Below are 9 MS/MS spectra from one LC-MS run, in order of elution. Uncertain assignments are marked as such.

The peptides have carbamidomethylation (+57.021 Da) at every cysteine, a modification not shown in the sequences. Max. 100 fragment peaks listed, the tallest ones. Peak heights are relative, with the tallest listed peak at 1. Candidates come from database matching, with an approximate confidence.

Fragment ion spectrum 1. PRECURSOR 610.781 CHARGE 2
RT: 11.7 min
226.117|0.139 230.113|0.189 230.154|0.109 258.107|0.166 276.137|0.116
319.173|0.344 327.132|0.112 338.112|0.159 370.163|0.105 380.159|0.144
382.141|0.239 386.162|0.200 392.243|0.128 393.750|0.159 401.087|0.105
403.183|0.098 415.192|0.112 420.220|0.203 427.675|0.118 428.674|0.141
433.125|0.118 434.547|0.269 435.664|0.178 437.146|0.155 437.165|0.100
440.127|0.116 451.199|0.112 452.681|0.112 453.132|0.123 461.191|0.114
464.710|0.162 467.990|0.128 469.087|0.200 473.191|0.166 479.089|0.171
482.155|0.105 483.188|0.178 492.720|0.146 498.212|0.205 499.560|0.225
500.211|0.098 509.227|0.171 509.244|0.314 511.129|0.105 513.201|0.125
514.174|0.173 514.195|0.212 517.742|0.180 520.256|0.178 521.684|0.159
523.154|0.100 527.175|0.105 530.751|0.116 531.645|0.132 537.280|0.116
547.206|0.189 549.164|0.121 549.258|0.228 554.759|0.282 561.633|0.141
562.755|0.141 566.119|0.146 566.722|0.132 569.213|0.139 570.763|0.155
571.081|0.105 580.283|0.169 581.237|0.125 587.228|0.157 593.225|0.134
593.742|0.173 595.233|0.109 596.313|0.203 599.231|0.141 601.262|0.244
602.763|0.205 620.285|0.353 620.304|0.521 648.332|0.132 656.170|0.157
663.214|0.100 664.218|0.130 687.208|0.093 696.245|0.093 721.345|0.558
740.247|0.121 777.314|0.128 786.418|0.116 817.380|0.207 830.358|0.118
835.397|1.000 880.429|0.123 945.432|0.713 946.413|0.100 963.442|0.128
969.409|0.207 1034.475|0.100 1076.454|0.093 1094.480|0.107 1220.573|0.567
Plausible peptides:
1. DAAQNTAETSGR: 0.99
Intensity explained: 32%
Species: Caulobacter vibrioides
Measured neutral mass: 1219.547 Da
Fragment matches:
y3: 319.173
y4: 420.220
y5: 549.258
y6: 620.304
y7: 721.345
y8: 835.397
y9: 963.442
y10: 1034.475
y10(2+): 517.742
b3: 258.107
b4: 386.162
b5: 500.211
b6: 601.262
y8-H2O: 817.380
y9-H2O: 945.432
y9-NH3: 946.413
y10-NH3(2+): 509.227
b5-NH3: 483.188
a3: 230.113
internal TAET: 403.183
internal AQNT: 415.192

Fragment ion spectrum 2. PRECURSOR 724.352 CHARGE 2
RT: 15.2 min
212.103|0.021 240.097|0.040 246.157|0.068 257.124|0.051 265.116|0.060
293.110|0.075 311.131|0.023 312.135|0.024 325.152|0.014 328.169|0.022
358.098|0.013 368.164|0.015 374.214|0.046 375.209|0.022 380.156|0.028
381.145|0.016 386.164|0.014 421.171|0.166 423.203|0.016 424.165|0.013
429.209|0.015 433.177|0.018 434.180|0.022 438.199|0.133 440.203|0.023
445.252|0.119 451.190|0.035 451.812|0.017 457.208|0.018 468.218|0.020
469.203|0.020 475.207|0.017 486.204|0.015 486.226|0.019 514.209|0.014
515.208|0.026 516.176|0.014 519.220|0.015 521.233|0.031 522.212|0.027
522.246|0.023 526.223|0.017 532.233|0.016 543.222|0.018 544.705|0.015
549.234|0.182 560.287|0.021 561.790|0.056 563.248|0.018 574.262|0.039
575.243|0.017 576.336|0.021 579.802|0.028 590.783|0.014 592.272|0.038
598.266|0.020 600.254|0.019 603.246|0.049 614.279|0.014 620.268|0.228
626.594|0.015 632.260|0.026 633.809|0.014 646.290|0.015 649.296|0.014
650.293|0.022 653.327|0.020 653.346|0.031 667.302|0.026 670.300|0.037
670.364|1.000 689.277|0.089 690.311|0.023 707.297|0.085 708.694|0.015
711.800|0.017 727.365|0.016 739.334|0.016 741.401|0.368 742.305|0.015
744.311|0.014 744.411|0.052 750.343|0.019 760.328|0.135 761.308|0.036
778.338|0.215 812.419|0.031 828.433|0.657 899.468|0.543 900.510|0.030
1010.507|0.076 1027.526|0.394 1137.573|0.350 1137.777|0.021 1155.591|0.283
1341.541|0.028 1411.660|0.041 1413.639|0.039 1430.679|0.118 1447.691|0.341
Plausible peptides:
1. YEQQASAPQAQAR: 0.99
Intensity explained: 75%
Species: Caulobacter vibrioides
Measured neutral mass: 1446.689 Da
Fragment matches:
y2: 246.157
y3: 374.214
y4: 445.252
y6: 670.364
y7: 741.401
y8: 828.433
y9: 899.468
y10: 1027.526
y11: 1155.591
b2: 293.110
b3: 421.171
b4: 549.234
b5: 620.268
b6: 707.297
b7: 778.338
y10-NH3: 1010.507
y11-H2O: 1137.573
y12-H2O(2+): 633.809
b5-NH3: 603.246
b7-H2O: 760.328
b7-NH3: 761.308
a2: 265.116
a4: 521.233
a5: 592.272
a7: 750.343
precursor: 1447.691
internal QQ: 257.124

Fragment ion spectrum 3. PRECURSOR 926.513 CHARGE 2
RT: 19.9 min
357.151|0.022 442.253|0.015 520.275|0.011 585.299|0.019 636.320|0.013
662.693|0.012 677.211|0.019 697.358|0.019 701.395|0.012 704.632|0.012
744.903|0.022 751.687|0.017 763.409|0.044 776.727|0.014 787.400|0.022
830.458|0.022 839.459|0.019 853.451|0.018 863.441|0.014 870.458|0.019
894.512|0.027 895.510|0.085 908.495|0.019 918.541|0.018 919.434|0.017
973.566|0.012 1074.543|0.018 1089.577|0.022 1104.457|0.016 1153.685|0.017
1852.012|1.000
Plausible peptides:
1. LQQAGHKPIVLM[Oxidation]GGGTTK: 0.60
Measured neutral mass: 1851.011 Da
Fragment matches:
y6: 520.275
y11: 1089.577
b7: 763.409
b9: 973.566
b17(2+): 853.451
y12-CH4SO: 1153.685
precursor: 1852.012

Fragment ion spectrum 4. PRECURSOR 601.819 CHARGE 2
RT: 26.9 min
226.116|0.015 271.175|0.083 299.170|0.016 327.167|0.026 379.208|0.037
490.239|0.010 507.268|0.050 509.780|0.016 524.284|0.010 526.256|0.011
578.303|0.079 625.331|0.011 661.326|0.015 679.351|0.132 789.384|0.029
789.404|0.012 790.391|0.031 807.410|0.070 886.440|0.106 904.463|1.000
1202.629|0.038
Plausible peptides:
1. AGGLPQTAQGFR: 0.99
Intensity explained: 89%
Species: Caulobacter vibrioides
Measured neutral mass: 1201.623 Da
Fragment matches:
y3: 379.208
y4: 507.268
y5: 578.303
y6: 679.351
y7: 807.410
y8: 904.463
b4: 299.170
b6: 524.284
b7: 625.331
y4-NH3: 490.239
y7-H2O: 789.404
y7-NH3: 790.391
a4: 271.175
precursor: 1202.629
internal PQT: 327.167

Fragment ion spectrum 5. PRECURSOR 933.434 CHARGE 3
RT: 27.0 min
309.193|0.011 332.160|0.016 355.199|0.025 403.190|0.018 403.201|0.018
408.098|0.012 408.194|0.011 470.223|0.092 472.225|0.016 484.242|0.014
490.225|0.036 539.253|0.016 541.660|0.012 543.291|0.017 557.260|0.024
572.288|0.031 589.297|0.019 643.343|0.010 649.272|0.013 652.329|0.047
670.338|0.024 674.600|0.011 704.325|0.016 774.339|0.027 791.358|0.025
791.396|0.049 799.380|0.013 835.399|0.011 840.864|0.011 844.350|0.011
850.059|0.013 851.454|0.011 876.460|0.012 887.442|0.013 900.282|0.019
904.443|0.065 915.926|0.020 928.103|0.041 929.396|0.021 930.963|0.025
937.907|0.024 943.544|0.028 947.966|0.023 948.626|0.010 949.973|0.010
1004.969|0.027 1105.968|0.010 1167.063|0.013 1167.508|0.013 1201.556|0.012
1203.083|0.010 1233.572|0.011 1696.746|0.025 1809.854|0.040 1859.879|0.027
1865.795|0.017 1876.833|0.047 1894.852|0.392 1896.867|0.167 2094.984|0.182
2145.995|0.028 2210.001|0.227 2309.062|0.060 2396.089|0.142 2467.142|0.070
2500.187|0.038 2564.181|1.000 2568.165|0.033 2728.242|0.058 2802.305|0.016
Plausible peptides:
1. AYPASVDSIPTSANQEDHVSM[Oxidation]AAHGAR: 0.90
Intensity explained: 70%
Species: Caulobacter vibrioides
Measured neutral mass: 2797.280 Da
Fragment matches:
y16: 1696.746
y18: 1894.852
y20: 2094.984
y21: 2210.001
y22: 2309.062
y23: 2396.089
y24: 2467.142
y25: 2564.181
b3: 332.160
b4: 403.201
b5: 490.225
b6: 589.297
b7: 704.325
b8: 791.358
b9: 904.443
y9-CH4SO: 851.454
y18-H2O: 1876.833
y21-CH4SO: 2145.995
y25-CH4SO: 2500.187
b5-H2O: 472.225
internal PASV: 355.199
internal PASVD: 470.223
internal PASVDS: 557.260

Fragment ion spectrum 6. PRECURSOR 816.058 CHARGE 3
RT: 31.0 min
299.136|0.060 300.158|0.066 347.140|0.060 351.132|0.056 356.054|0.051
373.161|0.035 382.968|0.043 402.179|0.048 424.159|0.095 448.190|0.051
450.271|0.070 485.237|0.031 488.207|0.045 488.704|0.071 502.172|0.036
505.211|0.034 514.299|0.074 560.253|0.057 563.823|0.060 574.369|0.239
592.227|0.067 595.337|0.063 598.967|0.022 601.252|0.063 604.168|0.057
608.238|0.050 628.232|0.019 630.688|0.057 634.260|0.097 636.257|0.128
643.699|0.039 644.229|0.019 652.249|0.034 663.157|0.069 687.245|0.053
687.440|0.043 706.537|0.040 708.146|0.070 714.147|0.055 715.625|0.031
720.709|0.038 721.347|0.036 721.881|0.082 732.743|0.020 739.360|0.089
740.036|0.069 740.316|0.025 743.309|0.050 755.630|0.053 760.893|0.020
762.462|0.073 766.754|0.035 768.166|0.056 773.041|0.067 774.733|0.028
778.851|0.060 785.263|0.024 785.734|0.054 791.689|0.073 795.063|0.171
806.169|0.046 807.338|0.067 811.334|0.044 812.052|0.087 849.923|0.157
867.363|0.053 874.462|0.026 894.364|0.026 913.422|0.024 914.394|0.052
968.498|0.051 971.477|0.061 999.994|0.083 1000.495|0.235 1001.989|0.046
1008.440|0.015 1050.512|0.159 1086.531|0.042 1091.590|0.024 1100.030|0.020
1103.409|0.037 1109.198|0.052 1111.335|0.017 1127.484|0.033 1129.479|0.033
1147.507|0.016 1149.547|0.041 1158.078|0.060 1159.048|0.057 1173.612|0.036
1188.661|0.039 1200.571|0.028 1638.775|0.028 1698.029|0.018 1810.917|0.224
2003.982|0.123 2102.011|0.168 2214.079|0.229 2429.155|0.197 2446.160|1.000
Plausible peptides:
1. MTNTGMLAGEHDPQEM[Oxidation]IASLKR: 0.90
Intensity explained: 34%
Species: Caulobacter vibrioides
Measured neutral mass: 2445.152 Da
Fragment matches:
y5: 574.369
y6: 687.440
y9: 1091.590
y10: 1188.661
y16: 1810.917
y17(2+): 971.477
y18(2+): 999.994
y19(2+): 1050.512
y20: 2214.079
y21(2+): 1158.078
b3: 347.140
b4: 448.190
b5: 505.211
b6: 636.257
y21-NH3(2+): 1149.547
precursor: 2446.160

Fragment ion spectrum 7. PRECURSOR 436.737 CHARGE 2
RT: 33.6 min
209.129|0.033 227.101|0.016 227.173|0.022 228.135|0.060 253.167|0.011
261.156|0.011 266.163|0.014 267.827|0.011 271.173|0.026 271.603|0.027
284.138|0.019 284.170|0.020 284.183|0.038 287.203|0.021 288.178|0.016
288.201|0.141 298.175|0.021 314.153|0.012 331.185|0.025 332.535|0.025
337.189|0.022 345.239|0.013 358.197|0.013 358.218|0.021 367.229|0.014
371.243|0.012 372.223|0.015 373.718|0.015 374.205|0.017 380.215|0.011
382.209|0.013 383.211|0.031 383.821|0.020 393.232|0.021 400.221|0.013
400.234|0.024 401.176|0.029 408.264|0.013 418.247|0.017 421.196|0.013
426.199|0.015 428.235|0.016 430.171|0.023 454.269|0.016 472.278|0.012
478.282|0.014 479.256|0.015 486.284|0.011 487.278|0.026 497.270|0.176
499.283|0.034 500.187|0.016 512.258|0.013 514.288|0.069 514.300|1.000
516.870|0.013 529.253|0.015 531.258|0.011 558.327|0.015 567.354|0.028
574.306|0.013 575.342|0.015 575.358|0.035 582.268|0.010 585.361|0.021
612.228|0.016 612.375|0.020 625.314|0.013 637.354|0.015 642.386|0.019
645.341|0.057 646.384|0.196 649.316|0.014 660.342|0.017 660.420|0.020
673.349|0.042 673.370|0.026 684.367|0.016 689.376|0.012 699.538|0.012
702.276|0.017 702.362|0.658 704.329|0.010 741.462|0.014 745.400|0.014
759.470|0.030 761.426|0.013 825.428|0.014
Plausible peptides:
1. GLGMPELR: 0.99
Intensity explained: 56%
Species: Caulobacter vibrioides
Measured neutral mass: 871.459 Da
Fragment matches:
y2: 288.201
y4: 514.300
y5: 645.341
y6: 702.362
b3: 228.135
y3-NH3: 400.221
y4-NH3: 497.270
internal PE: 227.101

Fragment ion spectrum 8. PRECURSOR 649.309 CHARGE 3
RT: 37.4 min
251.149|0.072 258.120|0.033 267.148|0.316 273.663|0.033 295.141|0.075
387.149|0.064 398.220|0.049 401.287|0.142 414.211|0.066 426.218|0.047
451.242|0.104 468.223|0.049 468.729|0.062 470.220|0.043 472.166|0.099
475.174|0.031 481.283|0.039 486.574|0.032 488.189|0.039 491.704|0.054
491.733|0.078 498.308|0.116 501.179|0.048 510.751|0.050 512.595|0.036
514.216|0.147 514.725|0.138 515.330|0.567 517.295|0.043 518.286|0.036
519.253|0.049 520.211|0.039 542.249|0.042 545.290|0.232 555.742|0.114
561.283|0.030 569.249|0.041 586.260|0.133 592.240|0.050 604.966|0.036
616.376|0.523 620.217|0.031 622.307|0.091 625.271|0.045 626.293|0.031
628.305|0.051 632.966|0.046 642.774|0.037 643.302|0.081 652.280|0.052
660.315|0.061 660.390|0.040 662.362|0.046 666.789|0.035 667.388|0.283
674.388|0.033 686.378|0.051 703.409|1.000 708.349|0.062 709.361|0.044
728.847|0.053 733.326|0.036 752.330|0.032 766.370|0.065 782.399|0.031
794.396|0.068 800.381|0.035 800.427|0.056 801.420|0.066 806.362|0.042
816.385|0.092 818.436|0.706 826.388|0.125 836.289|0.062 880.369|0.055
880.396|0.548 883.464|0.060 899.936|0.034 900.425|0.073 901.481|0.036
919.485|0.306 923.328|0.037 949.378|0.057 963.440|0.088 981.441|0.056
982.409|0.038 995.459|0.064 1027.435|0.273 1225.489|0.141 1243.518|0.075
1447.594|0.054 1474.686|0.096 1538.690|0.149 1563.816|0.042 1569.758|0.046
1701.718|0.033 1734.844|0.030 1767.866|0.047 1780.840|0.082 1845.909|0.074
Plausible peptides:
1. FFLHYGDM[Oxidation]TDSTNLIR: 0.99
Intensity explained: 65%
Species: Caulobacter vibrioides
Measured neutral mass: 1944.905 Da
Fragment matches:
y3: 401.287
y4: 515.330
y5: 616.376
y6: 703.409
y7: 818.436
y8: 919.485
y13: 1538.690
y14(2+): 826.388
b2: 295.141
b4: 545.290
b5: 708.349
b7: 880.396
b8: 1027.435
b8(2+): 514.216
b10: 1243.518
y4-NH3: 498.308
y6-NH3: 686.378
y7-H2O: 800.427
y8-H2O: 901.481
y8-H2O(2+): 451.242
y13-CH4SO: 1474.686
y14-CH4SO(2+): 794.396
y15-CH4SO: 1734.844
y15-H2O: 1780.840
b8-CH4SO: 963.440
b9-H2O(2+): 555.742
b10-H2O: 1225.489
a2: 267.148
a4: 517.295
precursor-H2O(3+): 643.302
internal LH: 251.149
internal FLH: 398.220
internal LHY: 414.211
internal FLHY: 561.283

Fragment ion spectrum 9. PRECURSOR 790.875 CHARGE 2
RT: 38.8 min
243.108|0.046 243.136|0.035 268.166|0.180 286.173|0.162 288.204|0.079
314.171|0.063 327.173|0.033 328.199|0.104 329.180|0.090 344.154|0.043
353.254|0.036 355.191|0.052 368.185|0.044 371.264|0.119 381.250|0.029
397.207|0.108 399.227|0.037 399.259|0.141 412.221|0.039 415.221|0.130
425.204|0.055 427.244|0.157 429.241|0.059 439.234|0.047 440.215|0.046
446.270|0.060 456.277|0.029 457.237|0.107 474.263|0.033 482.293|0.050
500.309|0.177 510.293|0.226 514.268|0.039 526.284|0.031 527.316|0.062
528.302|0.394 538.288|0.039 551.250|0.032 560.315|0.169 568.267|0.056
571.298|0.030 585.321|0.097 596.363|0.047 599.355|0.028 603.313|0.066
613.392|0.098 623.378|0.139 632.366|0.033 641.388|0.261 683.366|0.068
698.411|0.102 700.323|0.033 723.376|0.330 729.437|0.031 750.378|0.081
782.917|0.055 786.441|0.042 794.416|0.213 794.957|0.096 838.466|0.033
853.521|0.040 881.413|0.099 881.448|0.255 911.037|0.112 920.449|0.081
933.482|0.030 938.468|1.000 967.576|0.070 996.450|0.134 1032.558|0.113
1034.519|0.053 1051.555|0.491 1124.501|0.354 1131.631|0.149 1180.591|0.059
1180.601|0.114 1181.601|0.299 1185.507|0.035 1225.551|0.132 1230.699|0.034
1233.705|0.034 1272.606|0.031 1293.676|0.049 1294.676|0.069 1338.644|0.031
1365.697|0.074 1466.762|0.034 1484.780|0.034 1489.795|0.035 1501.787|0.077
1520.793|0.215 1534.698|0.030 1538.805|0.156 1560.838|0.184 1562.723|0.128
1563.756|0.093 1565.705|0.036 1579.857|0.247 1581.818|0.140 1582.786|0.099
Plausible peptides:
1. GANLTGADMFEADLR: 0.90
Intensity explained: 13%
Species: Caulobacter vibrioides
Measured neutral mass: 1579.735 Da
Fragment matches:
y2: 288.204
y4: 474.263
y5: 603.313
y6: 750.378
y7: 881.413
y8: 996.450
y10: 1124.501
y11: 1225.551
y12: 1338.644
b3: 243.108
b5: 457.237
b6: 514.268
b8: 700.323
b5-H2O: 439.234
b5-NH3: 440.215
b7-NH3: 568.267
Apparently also in the isolation window: LTALELGSAYNSALR, 2+, precursor 789.93. Ions: b3 286.173, b4 399.259, y4 446.270, b5 528.302, y5 560.315, b6 641.388, b7 698.411, y6 723.376, y7 794.416, y8 881.448, y9 938.468, y10 1051.555, y11 1180.591, y12 1293.676

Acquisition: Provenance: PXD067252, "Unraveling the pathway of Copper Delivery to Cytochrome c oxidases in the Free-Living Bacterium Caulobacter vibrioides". organism=Caulobacter vibrioides NA1000. Conditions of this sample: strain: NA1000; material: whole cells. The digesting enzyme was trypsin. Acquired on timsTOF Pro.